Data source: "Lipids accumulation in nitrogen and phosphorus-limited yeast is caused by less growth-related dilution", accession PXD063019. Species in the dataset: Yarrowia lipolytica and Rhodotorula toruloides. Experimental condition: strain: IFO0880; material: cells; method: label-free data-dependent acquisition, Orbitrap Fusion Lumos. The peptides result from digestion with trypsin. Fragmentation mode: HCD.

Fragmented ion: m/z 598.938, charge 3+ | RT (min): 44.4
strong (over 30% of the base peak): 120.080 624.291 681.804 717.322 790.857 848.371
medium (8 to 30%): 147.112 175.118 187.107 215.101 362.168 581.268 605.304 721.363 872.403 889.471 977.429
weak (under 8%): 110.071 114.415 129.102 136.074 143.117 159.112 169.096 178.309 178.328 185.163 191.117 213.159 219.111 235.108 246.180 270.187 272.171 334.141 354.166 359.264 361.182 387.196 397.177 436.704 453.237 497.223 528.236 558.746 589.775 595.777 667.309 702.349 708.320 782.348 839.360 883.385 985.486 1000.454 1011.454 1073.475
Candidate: VDFADGGRPSPN[Deamidated]GFSDR
Reliability: 0.98
Other possibilities: none
Share of listed intensity explained: 75%
Bond coverage: 10 of 16
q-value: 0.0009
Stretches of unproven order: G7-R8, P9-S10, P11-N12, G13-D16
Peak identities:
y1 +R	175.118
y5	581.268
y7^2 +PN[Deamidated]	397.177
y9 +PS	977.429
y11^2 +GR	595.777
y12^2 +G	624.291
y13^2 +D	681.804
y14^2 +A	717.322
y15^2 +F	790.857
y16^2 +D	848.371
b2 +VD	215.101
b3 +F	362.168
y14-18^2	708.320
y15-17^2	782.348
y16-18^2	839.360
a2	187.107
internal FA-28	191.117
internal FA	219.111
internal FS	235.108
internal DFA	334.141
imm. F	120.080